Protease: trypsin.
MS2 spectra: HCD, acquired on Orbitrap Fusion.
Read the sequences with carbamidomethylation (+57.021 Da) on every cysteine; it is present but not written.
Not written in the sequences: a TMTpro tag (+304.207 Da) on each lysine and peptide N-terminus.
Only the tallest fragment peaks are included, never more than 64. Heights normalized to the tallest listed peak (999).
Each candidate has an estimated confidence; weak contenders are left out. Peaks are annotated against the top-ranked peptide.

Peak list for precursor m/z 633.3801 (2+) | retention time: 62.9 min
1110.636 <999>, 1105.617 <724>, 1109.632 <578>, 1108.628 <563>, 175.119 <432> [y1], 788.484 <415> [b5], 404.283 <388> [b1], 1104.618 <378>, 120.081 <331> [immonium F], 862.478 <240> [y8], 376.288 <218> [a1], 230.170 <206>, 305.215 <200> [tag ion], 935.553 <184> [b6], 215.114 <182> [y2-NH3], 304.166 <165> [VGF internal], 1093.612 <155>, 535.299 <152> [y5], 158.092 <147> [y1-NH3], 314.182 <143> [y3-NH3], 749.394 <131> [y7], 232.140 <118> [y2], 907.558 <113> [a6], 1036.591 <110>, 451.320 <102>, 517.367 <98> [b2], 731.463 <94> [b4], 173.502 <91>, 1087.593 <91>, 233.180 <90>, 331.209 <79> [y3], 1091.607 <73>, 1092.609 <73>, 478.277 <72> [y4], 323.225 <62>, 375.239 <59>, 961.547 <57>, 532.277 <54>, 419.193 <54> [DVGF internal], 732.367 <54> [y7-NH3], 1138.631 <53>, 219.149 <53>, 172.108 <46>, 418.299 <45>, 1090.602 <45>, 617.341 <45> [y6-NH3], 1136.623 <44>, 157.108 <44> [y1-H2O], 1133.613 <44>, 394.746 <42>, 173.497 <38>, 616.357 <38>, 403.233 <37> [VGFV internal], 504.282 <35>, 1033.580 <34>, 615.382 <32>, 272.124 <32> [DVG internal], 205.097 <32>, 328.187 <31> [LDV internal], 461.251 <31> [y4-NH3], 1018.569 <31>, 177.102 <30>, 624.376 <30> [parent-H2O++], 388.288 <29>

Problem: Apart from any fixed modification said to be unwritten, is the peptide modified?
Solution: No modifications to list.

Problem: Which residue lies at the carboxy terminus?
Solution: R, arginine.

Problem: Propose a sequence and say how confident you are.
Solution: VLDVGFVGR (99%)

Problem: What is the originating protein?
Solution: Uncharacterized protein RGD1309188_predicted (Timm29, A6JNT6), residues 170 to 178.

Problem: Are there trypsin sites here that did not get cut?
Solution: Zero.

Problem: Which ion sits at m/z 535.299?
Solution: The peak at m/z 535.299 is y5: the last 5 residues (GFVGR), charge 1+.